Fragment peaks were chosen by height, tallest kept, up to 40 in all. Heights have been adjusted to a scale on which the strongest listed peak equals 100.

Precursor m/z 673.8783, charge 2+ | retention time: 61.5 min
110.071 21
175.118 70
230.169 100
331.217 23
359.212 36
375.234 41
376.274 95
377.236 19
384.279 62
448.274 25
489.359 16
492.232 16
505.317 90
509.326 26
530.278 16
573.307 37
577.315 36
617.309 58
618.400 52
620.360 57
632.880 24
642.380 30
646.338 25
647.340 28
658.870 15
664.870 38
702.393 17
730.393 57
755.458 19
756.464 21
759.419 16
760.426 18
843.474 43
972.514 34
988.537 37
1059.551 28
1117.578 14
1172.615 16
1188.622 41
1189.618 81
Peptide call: [TMT6plex]-EGNSILESLR [almost certain]
Formula: C54[13C]4H100N15[15N]O20
Theoretical neutral mass: 1345.7404 Da
Error: +1.2 ppm
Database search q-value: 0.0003
From protein: Guanine nucleotide exchange factor DBS (Mcf2l, Q64096)
Residues: 291-300
Taxon: Mus musculus
Residues whose order the peaks leave open: G2-N3
Assigned peaks:
110.071 21 ?
175.118 70 y1
230.169 100 cleaved tag
331.217 23 a1
359.212 36 b1
375.234 41 y3
376.274 95 ?
377.236 19 ?
384.279 62 ?
448.274 25 ?
489.359 16 ?
492.232 16 ?
505.317 90 ?
509.326 26 ?
530.278 16 b3
573.307 37 ?
577.315 36 ?
617.309 58 b4
618.400 52 ?
620.360 57 ?
632.880 24 ?
642.380 30 ?
646.338 25 ?
647.340 28 ?
658.870 15 ?
664.870 38 parent-18^2
702.393 17 a5
730.393 57 b5
755.458 19 ?
756.464 21 ?
759.419 16 ?
760.426 18 ?
843.474 43 b6
972.514 34 b7
988.537 37 y9
1059.551 28 b8
1117.578 14 ?
1172.615 16 b9
1188.622 41 ?
1189.618 81 ?

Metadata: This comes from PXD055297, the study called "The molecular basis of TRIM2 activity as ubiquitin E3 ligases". The study's record names Homo sapiens and Mus musculus. Sample conditions: method: TMT isobaric labelling, high pH reversed-phase fractionation, nanoLC-MS/MS DDA; fraction: fraction 10. The digestion used trypsin. MS2 fragmentation method: HCD.